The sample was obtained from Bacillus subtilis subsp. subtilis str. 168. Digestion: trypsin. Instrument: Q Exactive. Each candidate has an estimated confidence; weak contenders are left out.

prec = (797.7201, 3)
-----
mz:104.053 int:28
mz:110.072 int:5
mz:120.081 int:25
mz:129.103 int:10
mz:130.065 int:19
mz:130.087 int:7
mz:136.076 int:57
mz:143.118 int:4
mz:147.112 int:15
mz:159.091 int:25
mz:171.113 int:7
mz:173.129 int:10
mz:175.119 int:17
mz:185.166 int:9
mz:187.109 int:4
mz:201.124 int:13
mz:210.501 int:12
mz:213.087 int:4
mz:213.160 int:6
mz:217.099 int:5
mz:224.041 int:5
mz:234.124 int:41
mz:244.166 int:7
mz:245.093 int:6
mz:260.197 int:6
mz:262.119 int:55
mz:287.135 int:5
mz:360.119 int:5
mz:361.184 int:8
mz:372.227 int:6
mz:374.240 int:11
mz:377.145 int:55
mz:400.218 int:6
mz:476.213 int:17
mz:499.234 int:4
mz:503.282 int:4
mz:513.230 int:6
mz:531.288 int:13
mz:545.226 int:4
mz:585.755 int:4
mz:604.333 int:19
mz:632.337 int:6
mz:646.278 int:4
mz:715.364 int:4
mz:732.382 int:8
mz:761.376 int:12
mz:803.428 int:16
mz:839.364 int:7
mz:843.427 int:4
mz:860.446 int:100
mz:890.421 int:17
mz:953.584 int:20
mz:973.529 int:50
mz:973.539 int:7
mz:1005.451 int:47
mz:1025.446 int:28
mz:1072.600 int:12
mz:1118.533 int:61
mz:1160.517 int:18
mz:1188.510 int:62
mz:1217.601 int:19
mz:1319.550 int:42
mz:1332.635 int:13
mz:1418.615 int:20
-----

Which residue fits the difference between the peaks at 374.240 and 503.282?
Peak-to-peak difference 129.042; matches glutamate (E), residue mass 129.043.

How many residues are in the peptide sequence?
Peptide length = 20 residues.

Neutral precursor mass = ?
2390.138 Da; that is (m/z − 1.00728) times 3.

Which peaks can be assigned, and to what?
y1 +K	147.11
y2 +L	260.20
y3 +N	374.24
y4 +E	503.28
y5 +T	604.33
y6 +Q	732.38
y7 +A	803.43
y8 +G	860.45
y9 +I	973.53
y10 +V	1072.60
b7	839.36
b8 +W	1025.45
b8^2+	513.23
b9 +Y	1188.51
b10 +M	1319.55
b11 +V	1418.62
y1-H2O	129.10
y1-NH3	130.09
y6-NH3	715.36
y8-NH3	843.43
b9-H2O^2+	585.76
a9	1160.52
internal-IG-CO	143.12
internal-IG	171.11
internal-VI-CO	185.17
internal-VI	213.16
imm M	104.05
imm H	110.07
imm Y	136.08
imm W	159.09

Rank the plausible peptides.
VWEHEGTWYMVIGAQTENLK
Confidence: very strong, 99%
Lower-ranked matches: none found

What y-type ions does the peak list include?
y1, y2, y3, y4, y5, y6, y7, y8, y9 and y10.